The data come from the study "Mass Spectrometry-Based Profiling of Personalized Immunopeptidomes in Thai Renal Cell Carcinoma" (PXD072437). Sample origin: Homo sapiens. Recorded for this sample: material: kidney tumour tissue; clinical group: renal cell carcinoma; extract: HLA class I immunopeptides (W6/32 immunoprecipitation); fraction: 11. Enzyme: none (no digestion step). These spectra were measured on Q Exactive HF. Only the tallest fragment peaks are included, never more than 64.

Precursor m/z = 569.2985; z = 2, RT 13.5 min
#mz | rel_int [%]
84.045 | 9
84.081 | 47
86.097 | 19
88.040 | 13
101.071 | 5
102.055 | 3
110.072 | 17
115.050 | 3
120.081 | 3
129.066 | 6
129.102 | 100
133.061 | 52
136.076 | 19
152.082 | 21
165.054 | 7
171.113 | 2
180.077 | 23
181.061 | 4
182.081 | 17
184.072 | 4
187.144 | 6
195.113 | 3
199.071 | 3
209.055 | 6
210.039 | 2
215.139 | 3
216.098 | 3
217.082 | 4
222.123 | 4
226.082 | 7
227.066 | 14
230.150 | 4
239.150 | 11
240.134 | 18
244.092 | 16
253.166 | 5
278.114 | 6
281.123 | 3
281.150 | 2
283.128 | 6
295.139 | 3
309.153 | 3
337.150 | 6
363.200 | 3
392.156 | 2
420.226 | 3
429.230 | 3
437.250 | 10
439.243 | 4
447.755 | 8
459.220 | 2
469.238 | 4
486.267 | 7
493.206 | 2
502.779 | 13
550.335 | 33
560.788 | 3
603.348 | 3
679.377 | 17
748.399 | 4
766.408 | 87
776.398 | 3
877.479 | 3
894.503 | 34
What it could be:
1) DQKSEIRVY (99%)
Modified residues: none
Elemental formula: C49H80N14O17
Calculated monoisotopic mass: 1136.5826 Da
Mass error: -0.1 ppm
Bonds covered: 7 of 8
Taxon: Homo sapiens
Ions assigned:
y1: 182.081
y2: 281.150
y3: 437.250
y4: 550.335
y5: 679.377
y6: 766.408
y7: 894.503
y7++: 447.755
b2: 244.092
b4: 459.220
b7++: 429.230
y3-NH3: 420.226
y6-H2O: 748.399
y7-NH3: 877.479
y7-NH3++: 439.243
y8-H2O++: 502.779
b2-H2O: 226.082
b2-NH3: 227.066
a1: 88.040
a2: 216.098
prec-NH3++: 560.788
internal SE-H2O: 199.071
internal SE: 217.082
internal SEIR: 486.267
imm. E-H2O: 84.045
imm. K-NH3: 84.081
imm. L/I: 86.097
imm. Q: 101.071
imm. E: 102.055
imm. Y: 136.076